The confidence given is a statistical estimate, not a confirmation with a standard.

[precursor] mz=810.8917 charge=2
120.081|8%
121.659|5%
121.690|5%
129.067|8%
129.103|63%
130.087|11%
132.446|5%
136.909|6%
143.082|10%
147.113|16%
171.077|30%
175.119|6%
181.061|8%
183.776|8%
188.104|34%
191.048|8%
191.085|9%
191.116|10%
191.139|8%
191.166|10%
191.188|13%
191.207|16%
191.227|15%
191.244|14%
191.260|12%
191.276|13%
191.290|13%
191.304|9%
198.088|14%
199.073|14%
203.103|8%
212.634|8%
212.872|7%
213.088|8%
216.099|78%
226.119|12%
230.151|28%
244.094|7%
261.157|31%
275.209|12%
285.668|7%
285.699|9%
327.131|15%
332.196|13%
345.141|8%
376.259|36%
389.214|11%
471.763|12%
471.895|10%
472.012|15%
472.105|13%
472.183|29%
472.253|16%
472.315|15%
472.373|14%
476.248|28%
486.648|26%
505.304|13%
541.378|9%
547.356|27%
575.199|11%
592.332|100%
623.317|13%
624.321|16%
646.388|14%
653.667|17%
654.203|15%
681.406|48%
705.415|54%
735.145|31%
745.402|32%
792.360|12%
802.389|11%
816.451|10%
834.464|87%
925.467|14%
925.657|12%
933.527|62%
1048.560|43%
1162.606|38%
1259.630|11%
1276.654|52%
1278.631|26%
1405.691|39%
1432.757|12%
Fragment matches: 129.103 y1-H2O+ | 130.087 y1-NH3+ | 147.113 y1+ | 188.104 a2+ | 198.088 b2-H2O+ | 199.073 b2-NH3+ | 216.099 b2+ | 230.151 internal-TK | 244.094 internal-EN | 275.209 y2+ | 327.131 b3-H2O+ | 345.141 b3+ | 376.259 y3+ | 505.304 y4+ | 592.332 y5+ | 705.415 y6+ | 802.389 parent-NH3++ | 816.451 y7-H2O+ | 834.464 y7+ | 933.527 y8+ | 1048.560 y9+ | 1162.606 y10+ | 1259.630 y11-NH3+ | 1276.654 y11+ | 1405.691 y12+
Candidates, best first:
1. NTENNDVEISETKK, secure, 99%
PTMs: none
Theoretical neutral mass: 1619.7639 Da
Precursor error: +3.1 ppm
Explained intensity: 50%
Protein's organism: Homo sapiens
Precursor neutral mass: 1619.769 Da
Residues the ladder does not order: N1-T2

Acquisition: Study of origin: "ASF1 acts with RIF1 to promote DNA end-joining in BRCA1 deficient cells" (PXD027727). The sample was taken from Homo sapiens. Conditions of this sample: strain: HEK293T; material: cells; genotype: SFB tag knock-in at endogenous RIF1 N-terminus; treatment: bait: SFB-RIF1; extract: chromatin fraction, tandem affinity purification. Cleaved with trypsin. The spectra come from Q Exactive HF, and fragmentation was by HCD.